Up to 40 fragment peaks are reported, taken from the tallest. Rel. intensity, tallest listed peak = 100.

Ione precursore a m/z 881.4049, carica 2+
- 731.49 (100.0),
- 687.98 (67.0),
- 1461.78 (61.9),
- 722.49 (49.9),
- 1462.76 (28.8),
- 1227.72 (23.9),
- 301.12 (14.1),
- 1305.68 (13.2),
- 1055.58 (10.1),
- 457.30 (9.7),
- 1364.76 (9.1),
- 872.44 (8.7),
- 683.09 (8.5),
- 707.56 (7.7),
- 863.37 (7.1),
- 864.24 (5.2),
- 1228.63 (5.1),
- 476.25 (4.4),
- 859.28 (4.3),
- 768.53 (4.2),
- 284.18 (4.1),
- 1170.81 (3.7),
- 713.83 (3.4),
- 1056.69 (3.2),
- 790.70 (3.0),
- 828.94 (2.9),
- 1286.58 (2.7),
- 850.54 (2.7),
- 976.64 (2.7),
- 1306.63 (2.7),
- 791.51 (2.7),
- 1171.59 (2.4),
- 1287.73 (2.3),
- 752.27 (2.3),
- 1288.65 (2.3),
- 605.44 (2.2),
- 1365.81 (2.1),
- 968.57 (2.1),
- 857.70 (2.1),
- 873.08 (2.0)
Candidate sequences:
- YHPHGDSSIYEAMVR (0.99)
Formula: C77H112N22O24S
Intensity explained: 73%
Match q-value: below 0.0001
Measured neutral mass: 1760.795 Da
Order not shown by the fragments: Y1-H2, S8-I9, A12-R15
Peak annotations:
- 284.18: b2-NH3+
- 301.12: b2+
- 476.25: y4+
- 605.44: y5+
- 683.09: y12++
- 707.56: b6+
- 722.49: y13-H2O++
- 731.49: y13++
- 768.53: y6+
- 872.44: precursor-H2O++
- 968.57: y8+
- 976.64: b9-H2O+
- 1055.58: y9+
- 1056.69: y9+ isotope
- 1170.81: y10+
- 1227.72: y11+
- 1228.63: y11+ isotope
- 1286.58: b11+
- 1287.73: b11+ isotope
- 1364.76: y12+
- 1365.81: y12+ isotope
- 1461.78: y13+
- 1462.76: y13+ isotope

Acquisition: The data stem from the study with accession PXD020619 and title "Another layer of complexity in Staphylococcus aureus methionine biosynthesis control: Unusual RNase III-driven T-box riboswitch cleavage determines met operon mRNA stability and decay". The origin of the sample is Staphylococcus aureus subsp. aureus str. Newman. Conditions of this sample: strain: Newman; material: cells; medium: chemically defined medium without methionine; treatment: methionine addition after methionine deprivation; dose: 10 mM methionine; time: 240 min after methionine addition; method: Orbitrap Elite, label-free. The proteins underwent trypsin digestion. How were the ions fragmented? By CID. Fragment m/z values are accurate only to about 0.5.